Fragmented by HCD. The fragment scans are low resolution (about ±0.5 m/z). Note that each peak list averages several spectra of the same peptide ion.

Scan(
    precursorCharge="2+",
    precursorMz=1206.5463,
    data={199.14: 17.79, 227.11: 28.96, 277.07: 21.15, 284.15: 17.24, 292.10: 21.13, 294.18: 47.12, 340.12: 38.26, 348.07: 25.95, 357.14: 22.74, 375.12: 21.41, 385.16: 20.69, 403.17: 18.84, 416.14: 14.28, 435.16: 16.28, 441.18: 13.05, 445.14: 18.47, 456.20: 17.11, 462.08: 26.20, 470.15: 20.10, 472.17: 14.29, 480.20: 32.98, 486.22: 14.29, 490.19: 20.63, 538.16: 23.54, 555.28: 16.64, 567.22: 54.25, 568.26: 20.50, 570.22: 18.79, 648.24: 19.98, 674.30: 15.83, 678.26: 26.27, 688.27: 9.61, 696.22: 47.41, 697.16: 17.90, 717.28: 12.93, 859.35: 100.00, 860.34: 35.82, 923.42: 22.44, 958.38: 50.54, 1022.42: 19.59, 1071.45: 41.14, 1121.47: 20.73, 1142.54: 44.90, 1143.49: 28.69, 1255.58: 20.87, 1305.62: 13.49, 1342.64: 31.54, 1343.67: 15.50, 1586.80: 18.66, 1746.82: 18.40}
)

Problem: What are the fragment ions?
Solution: 277.07: y2-17, 292.10: b3, 294.18: y2, 375.12: b4-18, 462.08: b5-18, 480.20: y3 or b5, 567.22: y4, 568.26: y4 13C, 648.24: b6-18, 678.26: y5-18, 696.22: y5, 697.16: y5 13C, 859.35: y6, 860.34: y6 13C, 923.42: b8-18, 958.38: y7, 1071.45: y8, 1142.54: y9, 1143.49: y9 13C, 1255.58: y10, 1342.64: y11, 1343.67: y11 13C, 1586.80: y13, 1746.82: y14

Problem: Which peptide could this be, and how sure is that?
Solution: YAGTSWC[Carbamidomethyl]DESLALVYESWFK
Probability: 0.99

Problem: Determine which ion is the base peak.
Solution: The peak at m/z 859.35 is the ion y6, which here means the last 6 residues (YESWFK), charge 1+.

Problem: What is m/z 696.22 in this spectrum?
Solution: The ion y5 accounts for m/z 696.22: the last 5 residues (ESWFK), charge 1+.